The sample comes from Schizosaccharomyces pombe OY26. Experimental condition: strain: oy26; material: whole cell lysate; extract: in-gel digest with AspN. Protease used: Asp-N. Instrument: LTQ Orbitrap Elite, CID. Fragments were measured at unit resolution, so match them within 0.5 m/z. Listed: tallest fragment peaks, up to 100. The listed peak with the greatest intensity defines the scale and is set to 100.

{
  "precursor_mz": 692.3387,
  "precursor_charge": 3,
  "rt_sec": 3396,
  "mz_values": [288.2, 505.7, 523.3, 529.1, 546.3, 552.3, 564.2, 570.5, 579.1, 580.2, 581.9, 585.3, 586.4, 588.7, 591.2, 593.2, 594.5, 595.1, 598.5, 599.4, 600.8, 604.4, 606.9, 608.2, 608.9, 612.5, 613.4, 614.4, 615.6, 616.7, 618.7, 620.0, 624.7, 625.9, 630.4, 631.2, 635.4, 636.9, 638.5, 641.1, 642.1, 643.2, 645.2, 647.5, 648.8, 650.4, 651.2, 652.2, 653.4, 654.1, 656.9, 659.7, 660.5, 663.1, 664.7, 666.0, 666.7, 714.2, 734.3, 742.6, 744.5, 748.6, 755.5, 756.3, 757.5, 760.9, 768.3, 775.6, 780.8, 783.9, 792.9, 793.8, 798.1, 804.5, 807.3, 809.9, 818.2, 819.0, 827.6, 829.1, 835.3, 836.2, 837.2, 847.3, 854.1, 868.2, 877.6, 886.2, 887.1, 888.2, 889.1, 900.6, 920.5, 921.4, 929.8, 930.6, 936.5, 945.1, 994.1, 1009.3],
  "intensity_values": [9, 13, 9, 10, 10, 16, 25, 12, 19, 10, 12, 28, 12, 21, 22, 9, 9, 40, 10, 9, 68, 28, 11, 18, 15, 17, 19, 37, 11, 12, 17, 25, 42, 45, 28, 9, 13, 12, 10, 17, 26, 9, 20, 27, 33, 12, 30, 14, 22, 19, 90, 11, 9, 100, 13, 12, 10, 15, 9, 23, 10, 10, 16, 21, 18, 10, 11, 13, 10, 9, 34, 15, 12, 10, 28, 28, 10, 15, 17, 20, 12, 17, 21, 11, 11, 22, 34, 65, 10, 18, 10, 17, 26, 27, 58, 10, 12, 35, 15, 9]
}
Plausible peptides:
- DAPGHRDFIKNM[Oxidation]ITGTSQA 0.99
Chemical formula: C87H139N27O30S; Error: +2.0 ppm; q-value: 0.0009; Precursor neutral mass: 2073.994 Da; Residues the ladder does not order: D1-A2, P3-G4, H5-I13, T14-T16, Q18-A19
Peak labels: y6 564.2, b13++ 756.3, y15++ 868.2, b16++ 886.2, b17++ 929.8, y17++ 945.1